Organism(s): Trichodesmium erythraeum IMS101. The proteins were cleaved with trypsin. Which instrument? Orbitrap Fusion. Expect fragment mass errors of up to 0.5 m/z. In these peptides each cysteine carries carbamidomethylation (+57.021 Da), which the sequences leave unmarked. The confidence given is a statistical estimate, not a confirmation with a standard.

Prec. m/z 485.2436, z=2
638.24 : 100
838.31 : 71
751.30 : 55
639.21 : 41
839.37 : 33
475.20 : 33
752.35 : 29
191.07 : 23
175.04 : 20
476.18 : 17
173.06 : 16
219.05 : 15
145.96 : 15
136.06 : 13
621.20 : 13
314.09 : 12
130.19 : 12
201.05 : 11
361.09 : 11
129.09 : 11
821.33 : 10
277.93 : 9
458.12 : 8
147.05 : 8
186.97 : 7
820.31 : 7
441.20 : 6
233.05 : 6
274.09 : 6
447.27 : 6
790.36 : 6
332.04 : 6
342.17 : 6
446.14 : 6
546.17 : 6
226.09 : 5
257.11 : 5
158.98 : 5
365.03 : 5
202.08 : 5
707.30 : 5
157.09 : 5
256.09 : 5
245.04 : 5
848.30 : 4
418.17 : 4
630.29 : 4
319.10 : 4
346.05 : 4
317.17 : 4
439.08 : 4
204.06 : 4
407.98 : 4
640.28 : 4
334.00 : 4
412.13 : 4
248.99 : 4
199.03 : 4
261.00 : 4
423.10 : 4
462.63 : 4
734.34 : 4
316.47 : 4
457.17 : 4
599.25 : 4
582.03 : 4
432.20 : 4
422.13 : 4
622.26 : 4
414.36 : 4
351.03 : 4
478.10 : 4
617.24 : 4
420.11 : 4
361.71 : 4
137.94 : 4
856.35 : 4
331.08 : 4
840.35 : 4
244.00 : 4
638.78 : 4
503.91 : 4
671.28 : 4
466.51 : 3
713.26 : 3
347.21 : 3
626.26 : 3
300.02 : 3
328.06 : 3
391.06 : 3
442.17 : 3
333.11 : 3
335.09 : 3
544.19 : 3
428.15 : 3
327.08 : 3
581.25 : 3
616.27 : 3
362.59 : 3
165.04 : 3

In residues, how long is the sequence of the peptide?
8 residues.

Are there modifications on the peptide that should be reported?
No, nothing to report.

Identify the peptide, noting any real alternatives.
MSIYNSVR
Match probability: 0.99

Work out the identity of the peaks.
175.04: y1, 274.09: y2, 361.09: y3, 475.20: y4, 638.24: y5, 751.30: y6, 838.31: y7, 219.05: b2, 332.04: b3, 256.09: y2-H2O, 257.11: y2-NH3, 457.17: y4-H2O, 458.12: y4-NH3, 621.20: y5-NH3, 734.34: y6-NH3, 820.31: y7-H2O, 821.33: y7-NH3, 201.05: b2-H2O, 314.09: b3-H2O, 191.07: a2, 136.06: imm Y, 622.26: y5-NH3 13C, 752.35: y6 13C, 839.37: y7 13C

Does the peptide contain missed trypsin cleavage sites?
No missed sites.

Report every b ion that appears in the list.
b2 and b3.